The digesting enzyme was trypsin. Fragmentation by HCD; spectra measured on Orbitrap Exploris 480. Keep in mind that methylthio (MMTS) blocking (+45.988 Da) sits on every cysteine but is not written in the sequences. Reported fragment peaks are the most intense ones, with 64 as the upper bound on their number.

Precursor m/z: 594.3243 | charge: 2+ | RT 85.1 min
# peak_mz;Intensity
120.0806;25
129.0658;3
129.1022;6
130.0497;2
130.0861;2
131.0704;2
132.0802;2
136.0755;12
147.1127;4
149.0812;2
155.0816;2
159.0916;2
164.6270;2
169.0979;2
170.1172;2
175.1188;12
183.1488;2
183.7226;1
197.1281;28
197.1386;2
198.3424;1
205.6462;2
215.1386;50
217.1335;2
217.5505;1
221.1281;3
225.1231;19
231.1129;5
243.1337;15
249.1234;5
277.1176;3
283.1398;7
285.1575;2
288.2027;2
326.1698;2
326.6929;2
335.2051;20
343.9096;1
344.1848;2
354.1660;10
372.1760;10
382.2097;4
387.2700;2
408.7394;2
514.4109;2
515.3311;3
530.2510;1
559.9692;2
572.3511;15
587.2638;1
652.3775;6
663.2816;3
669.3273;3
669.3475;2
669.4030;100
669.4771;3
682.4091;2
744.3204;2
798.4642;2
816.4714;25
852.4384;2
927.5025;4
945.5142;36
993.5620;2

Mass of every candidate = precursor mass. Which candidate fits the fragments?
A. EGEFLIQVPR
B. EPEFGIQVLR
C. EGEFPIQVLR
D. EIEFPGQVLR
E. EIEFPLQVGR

Option: D; peptide: EIEFPGQVLR. Matched b and y ions: 1 for A, 4 for B, 4 for C, 12 for D and 9 for E.

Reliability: 99%
Explained peaks: 120.0806 is imm(F) | 155.0816 is int. PG | 175.1188 is y1 | 215.1386 is a2 | 225.1231 is b2-H2O | 243.1337 is b2 | 249.1234 is int. EF-CO | 277.1176 is int. EF | 283.1398 is int. PGQ | 285.1575 is int. GQV | 288.2027 is y2 | 326.6929 is y6-NH3 2+ | 335.2051 is y6 2+ | 344.1848 is a3 | 354.1660 is b3-H2O | 372.1760 is b3 | 382.2097 is int. PGQV | 387.2700 is y3 | 408.7394 is y7 2+ | 515.3311 is y4 | 572.3511 is y5 | 652.3775 is y6-NH3 | 669.4030 is y6 | 816.4714 is y7 | 927.5025 is y8-H2O | 945.5142 is y8